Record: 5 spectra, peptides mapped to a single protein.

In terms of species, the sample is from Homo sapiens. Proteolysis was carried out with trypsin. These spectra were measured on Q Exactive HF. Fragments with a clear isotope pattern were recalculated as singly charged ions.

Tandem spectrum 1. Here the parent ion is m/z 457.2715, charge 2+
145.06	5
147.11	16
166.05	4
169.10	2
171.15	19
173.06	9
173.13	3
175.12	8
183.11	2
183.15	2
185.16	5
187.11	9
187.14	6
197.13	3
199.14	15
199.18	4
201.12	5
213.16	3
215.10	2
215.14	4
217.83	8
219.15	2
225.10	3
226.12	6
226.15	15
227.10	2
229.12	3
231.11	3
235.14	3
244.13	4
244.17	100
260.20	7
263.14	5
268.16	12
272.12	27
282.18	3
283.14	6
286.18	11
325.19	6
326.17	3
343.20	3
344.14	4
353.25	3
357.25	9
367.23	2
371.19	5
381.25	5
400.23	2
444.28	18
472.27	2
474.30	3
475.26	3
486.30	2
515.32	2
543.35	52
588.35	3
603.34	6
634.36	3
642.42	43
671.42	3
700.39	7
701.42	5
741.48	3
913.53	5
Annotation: {"147.11": "y(1) +K", "244.17": "y(2) +P", "357.25": "y(3) +L", "444.28": "y(4) +S", "543.35": "y(5) +V", "642.42": "y(6) +V", "741.48": "y(7) +V", "173.06": "b(2) +GD", "272.12": "b(3) +V", "371.19": "b(4) +V", "226.15": "y(2)-18", "145.06": "a(2)", "244.13": "a(3)", "343.20": "a(4)", "913.53": "precursor", "169.10": "VS-18 internal", "171.15": "VV-28 internal", "173.13": "SL-28 internal", "183.11": "SL-18 internal", "187.11": "VS internal", "199.14": "VV internal", "201.12": "SL internal", "215.10": "DV internal", "268.16": "VVS-18 internal", "286.18": "VVS internal"}
Match: GDVVVSLPK
Assignment confidence: confident, 99%
Close rivals: none

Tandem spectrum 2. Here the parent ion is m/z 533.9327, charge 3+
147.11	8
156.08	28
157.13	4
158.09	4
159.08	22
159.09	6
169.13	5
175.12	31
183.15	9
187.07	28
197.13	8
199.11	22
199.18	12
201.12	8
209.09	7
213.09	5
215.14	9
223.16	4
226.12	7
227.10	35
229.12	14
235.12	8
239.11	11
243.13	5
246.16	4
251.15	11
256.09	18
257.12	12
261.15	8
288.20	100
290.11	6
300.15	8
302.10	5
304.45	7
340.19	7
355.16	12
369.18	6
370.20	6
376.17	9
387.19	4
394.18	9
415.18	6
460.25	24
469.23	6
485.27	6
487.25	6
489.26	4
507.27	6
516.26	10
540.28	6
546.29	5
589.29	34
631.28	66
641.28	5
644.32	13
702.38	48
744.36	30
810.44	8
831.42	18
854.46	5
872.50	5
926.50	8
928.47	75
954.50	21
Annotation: {"175.12": "y(1) +R", "288.20": "y(2) +L", "460.25": "y(4) +GD", "589.29": "y(5) +E", "702.38": "y(6) +L", "831.42": "y(7) +E", "928.47": "y(8) +P", "187.07": "b(2) +GE", "300.15": "b(3) +I", "415.18": "b(4) +D", "158.09": "y(1)-17", "159.08": "a(2)", "387.19": "a(4)", "169.13": "VP-28 internal", "197.13": "VP internal", "199.11": "PE-28 internal", "201.12": "ID-28 internal", "209.09": "PE-18 internal", "215.14": "EI-28 internal", "227.10": "PE internal", "229.12": "ID internal", "243.13": "EI internal", "302.10": "EGD internal", "340.19": "PEL internal", "641.28": "PELEGD internal"}
Match: GEIDASVPELEGDLR
Assignment confidence: confident, 99%
Close rivals: none

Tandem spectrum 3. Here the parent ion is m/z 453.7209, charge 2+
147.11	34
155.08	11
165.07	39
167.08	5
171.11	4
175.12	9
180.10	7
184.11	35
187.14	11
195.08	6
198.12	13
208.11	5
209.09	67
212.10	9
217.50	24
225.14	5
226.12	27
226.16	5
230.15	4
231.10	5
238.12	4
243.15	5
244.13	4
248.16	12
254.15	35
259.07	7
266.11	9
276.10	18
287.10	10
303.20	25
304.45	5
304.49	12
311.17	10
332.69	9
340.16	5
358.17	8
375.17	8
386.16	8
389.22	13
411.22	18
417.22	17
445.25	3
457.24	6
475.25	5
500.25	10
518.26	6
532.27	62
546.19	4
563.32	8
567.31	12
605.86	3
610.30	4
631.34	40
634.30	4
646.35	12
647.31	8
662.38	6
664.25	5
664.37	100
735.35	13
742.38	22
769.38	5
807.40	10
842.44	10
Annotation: {"147.11": "y(1) +K", "303.20": "y(3) +GV", "475.25": "y(5) +GD", "532.27": "y(6) +G", "631.34": "y(7) +V", "276.10": "b(2) +M(+15.99)Q", "375.17": "b(3) +V", "457.24": "y(5)-18", "742.38": "y(8)-17", "212.10": "b(2)-64", "259.07": "b(2)-17", "311.17": "b(3)-64", "287.10": "GGDG internal"}
Match: M(+15.99)QVGGDGVK
Assignment confidence: confident, 99%
Close rivals: none

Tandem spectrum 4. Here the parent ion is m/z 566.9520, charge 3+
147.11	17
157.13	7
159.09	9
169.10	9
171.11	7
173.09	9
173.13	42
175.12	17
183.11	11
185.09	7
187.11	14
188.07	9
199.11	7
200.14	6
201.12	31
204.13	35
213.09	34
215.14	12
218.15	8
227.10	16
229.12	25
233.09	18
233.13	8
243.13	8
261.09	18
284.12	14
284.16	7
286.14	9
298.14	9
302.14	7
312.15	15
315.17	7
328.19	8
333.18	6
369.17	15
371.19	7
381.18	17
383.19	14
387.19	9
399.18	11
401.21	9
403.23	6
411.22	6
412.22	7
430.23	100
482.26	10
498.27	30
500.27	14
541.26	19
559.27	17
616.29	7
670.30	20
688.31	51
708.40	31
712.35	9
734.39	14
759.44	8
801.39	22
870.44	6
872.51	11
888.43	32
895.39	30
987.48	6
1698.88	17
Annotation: {"147.11": "y(1) +K", "204.13": "y(2) +G", "333.18": "y(3) +E", "430.23": "y(4) +P", "559.27": "y(5) +E", "688.31": "y(6) +E", "801.39": "y(7) +I", "401.21": "y(7)(2+)", "888.43": "y(8) +S", "229.12": "b(2) +ID", "328.19": "b(3) +V", "500.27": "b(5) +TA", "712.35": "b(7) +PD", "187.11": "y(2)-17", "315.17": "y(3)-18", "412.22": "y(4)-18", "541.26": "y(5)-18", "670.30": "y(6)-18", "411.22": "b(4)-18", "482.26": "b(5)-18", "201.12": "a(2)", "169.10": "AP internal", "173.09": "TA internal", "185.09": "PD-28 internal", "199.11": "EP-28 internal", "213.09": "PD internal", "215.14": "IE-28 internal", "227.10": "EP internal", "243.13": "IE internal", "284.12": "APD internal", "302.14": "DVS internal", "312.15": "PDV internal", "383.19": "APDV internal", "387.19": "DVTA internal", "399.18": "PDVS internal"}
Match: IDVTAPDVSIEEPEGK
Assignment confidence: confident, 99%
Close rivals: none

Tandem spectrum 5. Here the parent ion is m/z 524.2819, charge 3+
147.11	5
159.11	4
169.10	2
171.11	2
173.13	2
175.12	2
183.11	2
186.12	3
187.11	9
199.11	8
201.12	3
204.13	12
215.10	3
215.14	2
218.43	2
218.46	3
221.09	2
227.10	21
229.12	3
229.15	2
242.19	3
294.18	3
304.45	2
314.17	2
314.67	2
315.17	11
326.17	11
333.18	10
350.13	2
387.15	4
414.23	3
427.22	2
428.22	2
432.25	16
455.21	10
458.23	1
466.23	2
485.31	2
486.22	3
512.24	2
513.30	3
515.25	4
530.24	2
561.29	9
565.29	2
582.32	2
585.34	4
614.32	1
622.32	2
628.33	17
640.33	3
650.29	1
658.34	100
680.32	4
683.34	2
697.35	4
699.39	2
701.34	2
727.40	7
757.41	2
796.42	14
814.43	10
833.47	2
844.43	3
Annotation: {"147.11": "y(1) +K", "204.13": "y(2) +G", "333.18": "y(3) +E", "432.25": "y(4) +V", "561.29": "y(5) +E", "658.34": "y(6) +P", "757.41": "y(7) +V", "242.19": "b(2) +IK", "414.23": "b(4) +GD", "513.30": "b(5) +V", "628.33": "b(6) +D", "314.67": "b(6)(2+)", "727.40": "b(7) +V", "814.43": "b(8) +S", "186.12": "y(2)-18", "187.11": "y(2)-17", "315.17": "y(3)-18", "640.33": "y(6)-18", "199.11": "b(4)-17(2+)", "796.42": "b(8)-18", "485.31": "a(5)", "201.12": "EV-28 internal", "215.10": "DV internal", "227.10": "PE internal", "229.12": "EV internal", "314.17": "VDV internal", "326.17": "VPE internal", "387.15": "GDVD internal", "455.21": "PEVE internal", "512.24": "PEVEG internal"}
Match: IKGDVDVSVPEVEGK
Assignment confidence: confident, 99%
Close rivals: none

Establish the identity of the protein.
Neuroblast differentiation-associated protein AHNAK (AHNAK, Q09666).